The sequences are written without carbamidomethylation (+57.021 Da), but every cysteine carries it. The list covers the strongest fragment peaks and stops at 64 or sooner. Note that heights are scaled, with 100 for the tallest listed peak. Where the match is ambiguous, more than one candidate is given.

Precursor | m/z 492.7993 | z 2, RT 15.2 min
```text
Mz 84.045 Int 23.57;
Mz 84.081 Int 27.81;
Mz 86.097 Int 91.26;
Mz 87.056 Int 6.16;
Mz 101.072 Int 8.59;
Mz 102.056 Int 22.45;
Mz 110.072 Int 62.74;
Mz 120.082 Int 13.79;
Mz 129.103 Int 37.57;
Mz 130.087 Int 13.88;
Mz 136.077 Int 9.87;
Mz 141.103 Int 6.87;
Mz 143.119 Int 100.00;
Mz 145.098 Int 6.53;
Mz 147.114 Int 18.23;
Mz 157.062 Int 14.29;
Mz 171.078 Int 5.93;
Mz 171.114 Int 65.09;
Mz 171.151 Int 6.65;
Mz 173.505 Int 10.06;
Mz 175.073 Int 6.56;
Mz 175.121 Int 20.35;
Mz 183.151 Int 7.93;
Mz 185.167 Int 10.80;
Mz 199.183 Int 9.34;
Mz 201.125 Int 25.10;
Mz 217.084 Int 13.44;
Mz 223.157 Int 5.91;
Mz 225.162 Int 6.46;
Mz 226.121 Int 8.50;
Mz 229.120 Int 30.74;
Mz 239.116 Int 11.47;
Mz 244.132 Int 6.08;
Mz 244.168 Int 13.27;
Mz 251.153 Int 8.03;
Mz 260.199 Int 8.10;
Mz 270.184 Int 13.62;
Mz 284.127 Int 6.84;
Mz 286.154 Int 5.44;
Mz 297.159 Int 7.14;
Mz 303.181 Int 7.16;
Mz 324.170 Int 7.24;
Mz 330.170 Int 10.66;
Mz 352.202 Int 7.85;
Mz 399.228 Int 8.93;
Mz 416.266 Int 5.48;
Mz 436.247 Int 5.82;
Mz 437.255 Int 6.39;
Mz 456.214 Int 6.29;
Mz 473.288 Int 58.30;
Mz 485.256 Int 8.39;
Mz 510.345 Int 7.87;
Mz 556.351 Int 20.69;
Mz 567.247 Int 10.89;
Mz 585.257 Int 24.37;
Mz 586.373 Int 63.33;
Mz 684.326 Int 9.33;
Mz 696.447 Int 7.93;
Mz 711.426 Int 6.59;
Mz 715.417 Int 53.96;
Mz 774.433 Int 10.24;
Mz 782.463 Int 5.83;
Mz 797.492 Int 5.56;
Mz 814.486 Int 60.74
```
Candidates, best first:
  AVVELGLQR, 99%
PTMs: none; Formula: C43H77N13O13; Calculated mass: 983.5764 Da; Cleavages seen: 7 of 8; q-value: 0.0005; Termini: one end was not made by the enzyme; Residues whose order the peaks leave open: A1-V2
Fragment matches:
mz,ion
84.045,immonium E-18
86.097,immonium L/I
101.072,immonium Q
102.056,immonium E
143.119,a2
171.114,b2
175.121,y1
201.125,internal VE-28
229.120,internal VE
270.184,b3
286.154,y2-17
303.181,y2
399.228,b4
416.266,y3
473.288,y4
586.373,y5
715.417,y6
814.486,y7

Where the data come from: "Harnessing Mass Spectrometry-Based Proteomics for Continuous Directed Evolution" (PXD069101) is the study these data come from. Biological source: Saccharomyces cerevisiae. The sample: method: nano C18 LC, Orbitrap Fusion DDA, label-free. Digested with trypsin. Fragmented by HCD.